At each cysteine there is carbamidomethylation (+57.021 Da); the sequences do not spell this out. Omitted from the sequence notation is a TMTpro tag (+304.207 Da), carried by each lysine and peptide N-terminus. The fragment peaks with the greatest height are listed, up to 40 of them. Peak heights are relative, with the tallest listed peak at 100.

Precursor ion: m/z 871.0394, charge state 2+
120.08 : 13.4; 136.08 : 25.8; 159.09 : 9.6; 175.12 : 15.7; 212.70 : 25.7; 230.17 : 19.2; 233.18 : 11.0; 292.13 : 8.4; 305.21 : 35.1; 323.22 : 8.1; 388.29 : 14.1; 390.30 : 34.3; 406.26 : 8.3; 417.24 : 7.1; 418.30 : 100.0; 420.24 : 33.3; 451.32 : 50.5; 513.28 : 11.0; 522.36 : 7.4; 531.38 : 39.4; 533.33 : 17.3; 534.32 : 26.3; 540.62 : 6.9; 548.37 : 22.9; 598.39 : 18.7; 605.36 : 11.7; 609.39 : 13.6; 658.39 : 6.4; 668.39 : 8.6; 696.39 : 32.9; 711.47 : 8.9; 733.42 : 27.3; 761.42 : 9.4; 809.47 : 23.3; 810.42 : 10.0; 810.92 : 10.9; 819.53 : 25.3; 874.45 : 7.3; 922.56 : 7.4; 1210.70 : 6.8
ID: DLYLIPLSAK
Match confidence: 0.99
PTMs: only the fixed ones; Chemical formula: C70[13C]14H139N13[15N]4O21; Monoisotopic mass: 1740.0683 Da; Organism: Rattus norvegicus
Labelled peaks: immonium Y 136.08; whole tag 305.21; b1 420.24; y1 451.32; y2 522.36; b2 533.33; y3 609.39; a3 668.39; b3 696.39; b4 809.47; y5 819.53; b5 922.56

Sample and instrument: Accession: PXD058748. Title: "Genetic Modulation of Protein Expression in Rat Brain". Taxonomy: Rattus norvegicus. Conditions of this sample: material: whole brain. Digested with trypsin. Precursors were fragmented using HCD; instrument: Orbitrap Fusion.